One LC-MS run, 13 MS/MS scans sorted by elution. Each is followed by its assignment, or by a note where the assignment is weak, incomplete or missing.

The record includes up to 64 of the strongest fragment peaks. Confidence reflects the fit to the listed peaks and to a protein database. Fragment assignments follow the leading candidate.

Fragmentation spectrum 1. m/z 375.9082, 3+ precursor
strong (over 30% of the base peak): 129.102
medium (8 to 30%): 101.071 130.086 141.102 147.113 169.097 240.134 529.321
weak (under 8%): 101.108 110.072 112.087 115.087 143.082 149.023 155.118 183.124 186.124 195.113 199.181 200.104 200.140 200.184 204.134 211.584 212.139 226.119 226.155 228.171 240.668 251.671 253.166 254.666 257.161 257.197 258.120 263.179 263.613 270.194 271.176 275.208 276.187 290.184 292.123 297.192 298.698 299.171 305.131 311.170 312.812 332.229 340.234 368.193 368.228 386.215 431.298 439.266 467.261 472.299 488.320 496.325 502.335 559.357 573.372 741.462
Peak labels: y1 +K at 147.113 | y2 +K at 275.208 | y4 +GV at 431.298 | y5 +A at 502.335 | y5(2+) at 251.671 | y6 +A at 573.372 | y8 +PA at 741.462 | b2 +(+57.02)-AK at 257.161 | y1-H2O at 129.102 | y1-NH3 at 130.086 | y2-H2O at 257.197 | b2-NH3 at 240.134 | b3-NH3 at 368.228 | a1 at 101.071 | int(AAG) at 200.104 | int(KPA) at 297.192 | int(AAGV) at 299.171 | int(PAAA) at 311.170 | int(PAAAG) at 368.193 | int(PAAAGV) at 467.261 | imm(K) at 101.108
Ranked matches:
1) (+57.02)-AKKPAAAGVKK, probability 0.50
2) AK(+57.02)KPAAAGVKK, probability 0.15
3) AKK(+57.02)PAAAGVKK, probability 0.05
Measured neutral mass: 1124.703 Da

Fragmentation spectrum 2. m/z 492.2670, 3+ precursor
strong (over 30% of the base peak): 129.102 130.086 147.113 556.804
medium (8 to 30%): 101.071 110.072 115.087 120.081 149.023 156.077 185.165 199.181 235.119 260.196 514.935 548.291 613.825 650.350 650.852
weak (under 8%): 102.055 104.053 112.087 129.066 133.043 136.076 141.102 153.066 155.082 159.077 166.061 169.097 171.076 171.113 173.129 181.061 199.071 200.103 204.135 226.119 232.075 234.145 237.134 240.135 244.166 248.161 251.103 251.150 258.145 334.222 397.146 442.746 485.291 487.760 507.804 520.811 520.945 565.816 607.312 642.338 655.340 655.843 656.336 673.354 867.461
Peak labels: y1 +K at 147.113 | y2 +T at 248.161 | b5(2+) at 334.222 | b7(2+) +C(+57.02)G at 442.746 | b9(2+) +LD at 556.804 | b10(2+) +N at 613.825 | y1-H2O at 129.102 | y1-NH3 at 130.086 | b7-NH3 at 867.461 | b9-NH3(2+) at 548.291 | b11-H2O(2+) at 655.340 | a2 at 199.181 | imm(Q) at 101.071 | imm(R-NH3) at 112.087 | imm(C(cam)) at 133.043 | b11-H2O(2+) iso1 at 655.843
Ranked matches:
1) ILRQRC(+57.02)GLDNTK at M+1, probability 0.60
2) ILRQRC(+57.02)GLDN(+0.98)TK, probability 0.05
Measured neutral mass: 1473.779 Da (M+1 peak)

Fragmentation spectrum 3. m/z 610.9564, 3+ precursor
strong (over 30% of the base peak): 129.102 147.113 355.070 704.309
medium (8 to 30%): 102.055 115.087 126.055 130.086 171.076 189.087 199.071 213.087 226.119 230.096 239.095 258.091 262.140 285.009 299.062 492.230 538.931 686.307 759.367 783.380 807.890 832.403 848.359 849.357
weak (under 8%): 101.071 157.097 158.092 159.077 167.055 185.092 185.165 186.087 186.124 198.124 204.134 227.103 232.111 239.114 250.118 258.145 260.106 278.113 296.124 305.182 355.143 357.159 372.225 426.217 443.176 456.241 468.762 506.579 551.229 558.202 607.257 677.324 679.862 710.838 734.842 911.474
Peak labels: y1 +K at 147.113 | y2 +D at 262.140 | y4 +TE at 492.230 | y5 +D at 607.257 | y6 +P at 704.309 | y7 +K at 832.403 | y12(2+) at 710.838 | y13(2+) +P at 759.367 | y13(3+) at 506.579 | y14(2+) +P at 807.890 | y14(3+) at 538.931 | y1-H2O at 129.102 | y1-NH3 at 130.086 | b2-H2O at 199.071 | b3-H2O at 296.124 | a1 at 102.055 | a2 at 189.087 | int(PPC(+57.02)) at 355.143 | int(PC(+57.02)V) at 357.159 | int(PDTE) at 443.176 | int(PDTED) at 558.202
Ranked matches:
1) ESPPC(+57.02)VNSKKPDTEDK, probability 0.99
Protein match: Calcium uptake protein 1, mitochondrial (Micu1, Q8VCX5)
Taxon: Mus musculus
Measured neutral mass: 1829.847 Da
Residues the ladder does not order: E1-S2, C5-K9, T13-E14

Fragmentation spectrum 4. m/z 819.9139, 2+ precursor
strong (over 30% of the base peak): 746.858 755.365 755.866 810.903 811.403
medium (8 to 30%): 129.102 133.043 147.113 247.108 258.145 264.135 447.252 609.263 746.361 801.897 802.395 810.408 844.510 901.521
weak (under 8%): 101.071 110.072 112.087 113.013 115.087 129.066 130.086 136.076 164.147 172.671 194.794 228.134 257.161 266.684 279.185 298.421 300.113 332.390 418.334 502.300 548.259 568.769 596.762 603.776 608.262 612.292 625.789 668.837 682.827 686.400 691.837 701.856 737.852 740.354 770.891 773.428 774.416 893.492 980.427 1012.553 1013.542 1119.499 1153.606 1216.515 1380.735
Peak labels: y1 +K at 147.113 | y4 +NLQ at 502.300 | y8 at 901.521 | b4 at 608.262 | b8 at 980.427 | b9(2+) +R at 568.769 | b10(2+) +N at 625.789 | b12(2+) +LQ at 746.361 | y1-H2O at 129.102 | y1-NH3 at 130.086 | y2-H2O at 257.161 | y2-NH3 at 258.145 | y9-H2O at 1012.553 | y9-NH3 at 1013.542 | b9-NH3 at 1119.499 | b12-NH3(2+) at 737.852 | a1 at 101.071 | a2 at 264.135 | prec-H2O(2+) at 810.408 | prec-NH3(2+) at 810.903 | imm(R-NH3) at 112.087 | imm(C(cam)) at 133.043 | imm(Y) at 136.076 | b4 iso1 at 609.263 | b12(2+) iso1 at 746.858 | prec-NH3(2+) iso1 at 811.403
Ranked matches:
1) QYC(+57.02)RESGVRNLQK at M+1, probability 0.99
Protein match: Lon protease homolog, mitochondrial (Lonp1, Q8CGK3)
Taxon: Mus musculus
Measured neutral mass: 1637.813 Da (M+1 peak)
Residues the ladder does not order: Q1-R4, S6-V8, L11-Q12

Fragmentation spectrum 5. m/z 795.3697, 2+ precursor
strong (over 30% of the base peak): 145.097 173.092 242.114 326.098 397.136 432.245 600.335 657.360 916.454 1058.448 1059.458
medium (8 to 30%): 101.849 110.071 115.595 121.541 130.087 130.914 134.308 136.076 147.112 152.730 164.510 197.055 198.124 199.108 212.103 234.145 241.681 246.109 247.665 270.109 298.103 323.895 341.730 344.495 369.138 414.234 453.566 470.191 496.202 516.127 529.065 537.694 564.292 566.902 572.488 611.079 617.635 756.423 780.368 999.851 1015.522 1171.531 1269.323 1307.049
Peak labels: y1 +K at 147.112 | y4 +C(+57.02)TR at 564.292 | y6 +TD at 780.368 | y8 +YD at 1058.448 | y9 +L at 1171.531 | b2 +TA at 173.092 | y1-NH3 at 130.087 | b3-H2O at 242.114 | a2 at 145.097 | int(SAS) at 246.109 | imm(Y) at 136.076 | y8 iso1 at 1059.458
Ranked matches:
1) TASASLYDTDC(+57.02)TRK at M+1, probability 0.85
Protein match: Coiled-coil domain-containing protein 186 (Ccdc186, Q8C9S4)
Taxon: Mus musculus
Measured neutral mass: 1588.725 Da (M+1 peak)
Residues the ladder does not order: T1-A2, S3-S5, Y7-D8, T9-D10, C11-R13

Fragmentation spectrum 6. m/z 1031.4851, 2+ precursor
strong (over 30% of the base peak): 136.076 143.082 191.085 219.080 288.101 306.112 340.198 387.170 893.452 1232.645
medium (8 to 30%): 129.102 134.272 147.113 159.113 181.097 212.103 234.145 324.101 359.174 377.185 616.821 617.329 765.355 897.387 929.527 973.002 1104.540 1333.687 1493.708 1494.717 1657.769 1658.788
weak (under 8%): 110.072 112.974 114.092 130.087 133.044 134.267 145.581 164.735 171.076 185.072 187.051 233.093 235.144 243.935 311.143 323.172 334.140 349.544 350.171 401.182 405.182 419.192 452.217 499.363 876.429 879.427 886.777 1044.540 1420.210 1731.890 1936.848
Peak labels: y1 +K at 147.113 | y2 +S at 234.145 | y4 +SM at 452.217 | y8 at 893.452 | y11 +PNK at 1232.645 | y11(2+) at 616.821 | y12 +T at 1333.687 | y13 +C(+57.02) at 1493.708 | b2 +SM at 219.080 | b3 +S at 306.112 | b4 +V at 405.182 | y1-H2O at 129.102 | y1-NH3 at 130.087 | y8-NH3 at 876.429 | b3-H2O at 288.101 | b4-H2O at 387.170 | a2 at 191.085 | a4 at 377.185 | int(PN) at 212.103 | int(YC(+57.02)) at 324.101 | int(PNK) at 340.198 | int(SVY) at 350.171 | imm(C(cam)) at 133.044 | imm(Y) at 136.076 | y13 iso1 at 1494.717
Ranked matches:
1) SMSVYC(+57.02)TPNKPSRTSMSK at M+1, probability 0.99
Protein match: Sarcoplasmic/endoplasmic reticulum calcium ATPase 2 (Atp2a2, O55143)
Taxon: Mus musculus
Measured neutral mass: 2060.956 Da (M+1 peak)
Residues the ladder does not order: S1-M2, P8-K10, P11-T14, S15-M16

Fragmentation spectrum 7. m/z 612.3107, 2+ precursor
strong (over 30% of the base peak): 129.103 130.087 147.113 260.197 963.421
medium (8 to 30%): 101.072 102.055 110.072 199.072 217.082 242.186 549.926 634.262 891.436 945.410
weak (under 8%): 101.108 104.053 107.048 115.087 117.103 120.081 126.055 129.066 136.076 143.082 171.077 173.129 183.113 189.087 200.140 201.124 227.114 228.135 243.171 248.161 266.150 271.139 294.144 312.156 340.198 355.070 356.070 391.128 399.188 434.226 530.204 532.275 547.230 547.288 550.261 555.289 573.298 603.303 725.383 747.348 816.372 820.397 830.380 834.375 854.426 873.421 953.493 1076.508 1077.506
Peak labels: y1 +K at 147.113 | y2 +L at 260.197 | y10(2+) at 547.288 | b2 +ES at 217.082 | b5 +LSR at 573.298 | b9 at 963.421 | b10 +L at 1076.508 | y1-H2O at 129.103 | y1-NH3 at 130.087 | y2-H2O at 242.186 | y2-NH3 at 243.171 | b2-H2O at 199.072 | b3-H2O at 312.156 | b4-H2O at 399.188 | b5-H2O at 555.289 | b8-H2O at 830.380 | b9-H2O at 945.410 | a1 at 102.055 | a2 at 189.087 | int(SL-CO) at 173.129 | int(SL-H2O) at 183.113 | int(SL) at 201.124 | int(MGSD) at 391.128 | imm(K) at 101.108 | imm(M) at 104.053 | b10 iso1 at 1077.506
Ranked matches:
1) ESLSRMGSDLK at M+1, probability 0.99
Protein match: SEC23-interacting protein (Sec23ip, Q6NZC7)
Taxon: Mus musculus
Measured neutral mass: 1222.607 Da (M+1 peak)
Residues the ladder does not order: L3-R5, M6-D9

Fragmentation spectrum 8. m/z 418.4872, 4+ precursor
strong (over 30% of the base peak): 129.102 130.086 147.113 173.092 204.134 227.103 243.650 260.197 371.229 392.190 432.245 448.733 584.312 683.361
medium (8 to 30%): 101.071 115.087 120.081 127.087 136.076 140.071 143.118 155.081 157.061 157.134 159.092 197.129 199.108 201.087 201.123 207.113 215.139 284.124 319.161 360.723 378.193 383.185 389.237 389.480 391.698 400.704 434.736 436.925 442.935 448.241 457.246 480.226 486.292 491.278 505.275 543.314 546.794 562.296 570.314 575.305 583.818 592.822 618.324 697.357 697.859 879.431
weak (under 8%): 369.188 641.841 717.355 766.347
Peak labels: y1 +K at 147.113 | y2 +I at 260.197 | y3 +E at 389.237 | y4 +P at 486.292 | y4(2+) at 243.650 | y5 +G at 543.314 | b6(2+) at 400.704 | b7(2+) +I at 457.246 | b10(2+) +ITG at 592.822 | y1-H2O at 129.102 | y1-NH3 at 130.086 | y3-H2O at 371.229 | b3-NH3 at 369.188 | b6-H2O(2+) at 391.698 | b6-NH3(2+) at 392.190 | b7-H2O(2+) at 448.241 | b7-NH3(2+) at 448.733 | b8-NH3(2+) at 505.275 | b10-H2O(2+) at 583.818 | b10-NH3(2+) at 584.312 | b12-NH3(2+) at 697.357 | a1 at 101.071 | int(GP-CO) at 127.087 | int(GP) at 155.081 | int(IT-H2O) at 197.129 | int(PE-CO) at 199.108 | int(IT) at 215.139 | int(PE) at 227.103 | int(GPE) at 284.124 | b12-NH3(2+) iso1 at 697.859
Ranked matches:
1) QTREERIITGPEIK at M+1, probability 0.99
Protein match: Periostin (Postn, Q62009)
Taxon: Mus musculus
Measured neutral mass: 1669.920 Da (M+1 peak)
Residues the ladder does not order: Q1-R6, I8-T9

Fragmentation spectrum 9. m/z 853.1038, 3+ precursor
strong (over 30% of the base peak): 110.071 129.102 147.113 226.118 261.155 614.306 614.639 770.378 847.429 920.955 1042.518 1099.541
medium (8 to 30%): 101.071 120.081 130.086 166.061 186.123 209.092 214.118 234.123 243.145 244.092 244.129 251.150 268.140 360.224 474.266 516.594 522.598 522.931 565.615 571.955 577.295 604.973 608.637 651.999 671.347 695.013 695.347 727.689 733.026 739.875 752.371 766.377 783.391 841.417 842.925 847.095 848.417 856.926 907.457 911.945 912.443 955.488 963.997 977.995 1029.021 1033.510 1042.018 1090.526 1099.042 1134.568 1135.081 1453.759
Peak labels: y1 +K at 147.113 | y2 +N at 261.155 | y3 +V at 360.224 | y4 +N at 474.266 | y12(2+) at 695.347 | b6 at 770.378 | b11(2+) at 671.347 | b12(2+) +H at 739.875 | b13(2+) +S at 783.391 | b14(2+) +F at 856.926 | b15(2+) +Q at 920.955 | b17(2+) +LE at 1042.018 | b18(2+) +N at 1099.042 | y1-H2O at 129.102 | y1-NH3 at 130.086 | y2-H2O at 243.145 | y2-NH3 at 244.129 | b2-NH3 at 268.140 | b6-H2O at 752.371 | b14-NH3(2+) at 848.417 | b15-H2O(2+) at 911.945 | b15-NH3(2+) at 912.443 | b17-NH3(2+) at 1033.510 | b18-NH3(2+) at 1090.526 | a1 at 101.071 | prec-NH3(3+) at 847.095 | int(NV-CO) at 186.123 | int(NV) at 214.118 | int(EN) at 244.092 | imm(H) at 110.071 | imm(F) at 120.081 | prec-NH3(3+) iso1 at 847.429 | b17(2+) iso1 at 1042.518 | b18(2+) iso1 at 1099.541
Ranked matches:
1) QREQLDRIQSSHSFQLENVNK at M+1, probability 0.99
Protein match: Golgi membrane protein 1 (Golm1, Q91XA2)
Taxon: Mus musculus
Measured neutral mass: 2556.290 Da (M+1 peak)
Residues the ladder does not order: Q1-D6, R7-Q9, L16-E17

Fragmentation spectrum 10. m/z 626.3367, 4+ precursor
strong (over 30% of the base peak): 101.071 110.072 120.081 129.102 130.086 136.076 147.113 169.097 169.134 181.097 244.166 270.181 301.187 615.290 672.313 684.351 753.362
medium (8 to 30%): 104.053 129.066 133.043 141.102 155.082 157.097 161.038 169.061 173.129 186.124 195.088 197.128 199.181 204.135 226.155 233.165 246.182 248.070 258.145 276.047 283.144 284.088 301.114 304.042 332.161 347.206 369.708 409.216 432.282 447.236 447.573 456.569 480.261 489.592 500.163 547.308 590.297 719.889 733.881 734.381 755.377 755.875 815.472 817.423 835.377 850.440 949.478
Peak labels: y1 +K at 147.113 | y2 +V at 246.182 | y3(2+) +V at 173.129 | y4 +S at 432.282 | y5 +D at 547.308 | b10(2+) at 684.351 | b10(3+) at 456.569 | b11(2+) +V at 733.881 | b11(3+) at 489.592 | y1-H2O at 129.102 | y1-NH3 at 130.086 | a1 at 101.071 | imm(H) at 110.072 | imm(F) at 120.081 | imm(Y) at 136.076 | b11(2+) iso1 at 734.381
Ranked matches:
1) QRQEYLHRQQVFAGNVDSVVK at M+1, probability 0.85
Protein match: Ras GTPase-activating-like protein IQGAP2 (Iqgap2, Q3UQ44)
Taxon: Mus musculus
Measured neutral mass: 2501.318 Da (M+1 peak)
Residues the ladder does not order: Q1-Q10, F12-V16

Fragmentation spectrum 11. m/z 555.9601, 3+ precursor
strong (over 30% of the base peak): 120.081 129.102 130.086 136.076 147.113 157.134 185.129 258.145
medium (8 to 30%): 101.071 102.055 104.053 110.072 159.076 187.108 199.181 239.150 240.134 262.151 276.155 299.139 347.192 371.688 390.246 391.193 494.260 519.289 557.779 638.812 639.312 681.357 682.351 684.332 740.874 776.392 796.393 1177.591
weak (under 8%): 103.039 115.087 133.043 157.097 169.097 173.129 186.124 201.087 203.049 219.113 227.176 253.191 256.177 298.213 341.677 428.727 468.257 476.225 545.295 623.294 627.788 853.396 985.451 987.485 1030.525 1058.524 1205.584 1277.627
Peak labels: y1 +K at 147.113 | y2 +E at 276.155 | y3 +A at 347.192 | y4 +F at 494.260 | y10(2+) at 627.788 | y11(2+) +I at 684.332 | y12(2+) +L at 740.874 | y13(2+) +A at 776.392 | b2 +IA at 185.129 | b3 +L at 298.213 | y1-H2O at 129.102 | y1-NH3 at 130.086 | y2-H2O at 258.145 | a2 at 157.134 | int(LI-CO) at 199.181 | int(AE) at 201.087 | int(FA) at 219.113 | int(LI) at 227.176 | imm(Q) at 101.071 | imm(E) at 102.055 | imm(M) at 104.053 | imm(F) at 120.081 | imm(C(cam)) at 133.043
Ranked matches:
1) IALIQRGQC(+57.02)MFAEK at M+1, probability 0.99
Protein match: ER degradation-enhancing alpha-mannosidase-like protein 3 (Edem3, Q2HXL6)
Taxon: Mus musculus
Measured neutral mass: 1664.858 Da (M+1 peak)
Residues the ladder does not order: Q5-M10

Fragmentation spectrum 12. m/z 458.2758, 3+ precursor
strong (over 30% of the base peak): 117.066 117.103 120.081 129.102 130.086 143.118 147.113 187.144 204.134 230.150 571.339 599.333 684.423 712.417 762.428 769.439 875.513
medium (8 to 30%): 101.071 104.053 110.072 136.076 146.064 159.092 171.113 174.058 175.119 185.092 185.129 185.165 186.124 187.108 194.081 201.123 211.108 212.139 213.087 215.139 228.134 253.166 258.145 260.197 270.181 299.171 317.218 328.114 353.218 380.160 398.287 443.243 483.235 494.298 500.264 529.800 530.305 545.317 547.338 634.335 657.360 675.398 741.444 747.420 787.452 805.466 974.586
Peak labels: y1 +K at 147.113 | y4 +MLR at 547.338 | y5 +Q at 675.398 | y6 +S at 762.428 | y7 +I at 875.513 | y8 +V at 974.586 | b2 +VQ at 228.134 | y1-H2O at 129.102 | y1-NH3 at 130.086 | y3-H2O at 398.287 | b2-NH3 at 211.108 | imm(Q) at 101.071 | imm(M) at 104.053
Ranked matches:
1) VQGLVISQMLRK at M+1, probability 0.99
Protein match: Vacuolar protein sorting-associated protein 51 homolog (Vps51, Q3UVL4)
Taxon: Mus musculus
Measured neutral mass: 1371.806 Da (M+1 peak)
Residues the ladder does not order: V1-Q2, G3-L4, M9-R11

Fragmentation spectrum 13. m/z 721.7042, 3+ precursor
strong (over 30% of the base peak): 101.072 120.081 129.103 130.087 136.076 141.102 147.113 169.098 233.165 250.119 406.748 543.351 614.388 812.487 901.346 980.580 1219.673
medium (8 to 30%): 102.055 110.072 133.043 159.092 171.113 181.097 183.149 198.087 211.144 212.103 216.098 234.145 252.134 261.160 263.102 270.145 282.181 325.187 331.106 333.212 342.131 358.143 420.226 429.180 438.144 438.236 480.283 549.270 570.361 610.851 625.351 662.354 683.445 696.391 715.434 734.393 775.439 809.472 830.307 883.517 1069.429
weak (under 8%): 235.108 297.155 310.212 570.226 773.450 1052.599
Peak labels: y1 +K at 147.113 | y2 +S at 234.145 | y3 +V at 333.212 | y5 +PI at 543.351 | y6 +A at 614.388 | y7 +T at 715.434 | y8 +P at 812.487 | y8(2+) at 406.748 | y10 +PA at 980.580 | b5 at 570.226 | b7 +ME at 830.307 | b8 +A at 901.346 | b10 +PA at 1069.429 | y1-H2O at 129.103 | y1-NH3 at 130.087 | int(APT-H2O) at 252.134 | int(APT) at 270.145 | int(PAL) at 282.181 | int(PIV) at 310.212 | int(PDE) at 342.131 | int(EPM) at 358.143 | int(PMEA) at 429.180 | int(PAPTA) at 438.236 | int(PTAPI) at 480.283 | imm(E) at 102.055
Ranked matches:
1) MPDEPMEAPALPAPTAPIVSK at M+1, probability 0.99
Protein match: Bromodomain-containing protein 3 (Brd3, Q8K2F0)
Taxon: Mus musculus
Measured neutral mass: 2162.091 Da (M+1 peak)
Residues the ladder does not order: M1-P5, M6-E7, P9-A10, P12-A13, P17-I18

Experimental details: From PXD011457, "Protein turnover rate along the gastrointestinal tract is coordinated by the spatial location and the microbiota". Sample origin: Mus musculus. The study measures protein turnover and expression of intestinal epithelial cell proteins in mice by in vivo stable isotope labelling over time. Five intestinal segments are compared, and germ-free mice are compared with conventionally raised mice. Experimental condition: fraction: SAX fraction pH 11. Digested with trypsin. The fragmentation method was HCD.